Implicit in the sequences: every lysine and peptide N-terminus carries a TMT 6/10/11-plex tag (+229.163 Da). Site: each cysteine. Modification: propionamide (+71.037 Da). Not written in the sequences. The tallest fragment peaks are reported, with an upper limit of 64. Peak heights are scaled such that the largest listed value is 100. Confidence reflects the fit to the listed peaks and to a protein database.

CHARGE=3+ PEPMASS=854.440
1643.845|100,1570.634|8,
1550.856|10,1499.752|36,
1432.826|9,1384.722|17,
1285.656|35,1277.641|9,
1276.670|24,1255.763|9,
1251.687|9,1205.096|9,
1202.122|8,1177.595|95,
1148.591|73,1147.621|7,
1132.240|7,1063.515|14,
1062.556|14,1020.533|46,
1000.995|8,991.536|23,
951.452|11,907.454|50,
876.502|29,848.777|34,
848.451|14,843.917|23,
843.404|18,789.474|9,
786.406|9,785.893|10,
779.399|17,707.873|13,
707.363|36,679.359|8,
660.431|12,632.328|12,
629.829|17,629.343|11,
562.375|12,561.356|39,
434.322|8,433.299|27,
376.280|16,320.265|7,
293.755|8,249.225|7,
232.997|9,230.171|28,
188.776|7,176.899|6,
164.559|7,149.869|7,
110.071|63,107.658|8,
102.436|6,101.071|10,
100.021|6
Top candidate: DTWFQLQHVDADSEVQGK, very high, 99%
Modified residues: only the fixed ones
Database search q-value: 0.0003
Protein: Ras GTPase-activating protein 3 (Rasa3, Q60790)
Location: 109-126
Organism: Mus musculus
Precursor neutral mass: 2560.298 Da
Order taken from the database: D1-W3
Explained peaks: 101.071 -> imm(Q) | 110.071 -> imm(H) | 230.171 -> tag ion | 376.280 -> y1 | 433.299 -> y2 | 561.356 -> y3 | 629.829 -> y10-H2O++ | 632.328 -> b3 | 660.431 -> y4 | 707.363 -> y11++ | 779.399 -> b4 | 785.893 -> b11++ | 789.474 -> y5 | 843.404 -> b12++ | 848.451 -> prec-H2O+++ | 848.777 -> prec-NH3+++ | 876.502 -> y6 | 907.454 -> b5 | 951.452 -> b14++ | 991.536 -> y7 | 1000.995 -> b15++ | 1020.533 -> b6 | 1062.556 -> y8 | 1148.591 -> b7 | 1177.595 -> y9 | 1276.670 -> y10 | 1285.656 -> b8 | 1384.722 -> b9 | 1499.752 -> b10

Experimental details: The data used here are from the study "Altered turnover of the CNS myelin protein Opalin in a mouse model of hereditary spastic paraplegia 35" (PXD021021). Organism(s): Mus musculus. The sample: material: brain myelin; mixed conditions: wild type and FA2H knockout at 6, 13 and 17 months. Enzyme used for proteolysis: trypsin. The mass spectrometer was LTQ Orbitrap Velos. Multiply charged fragments may be listed at their singly charged m/z, since the data were charge-deconvoluted.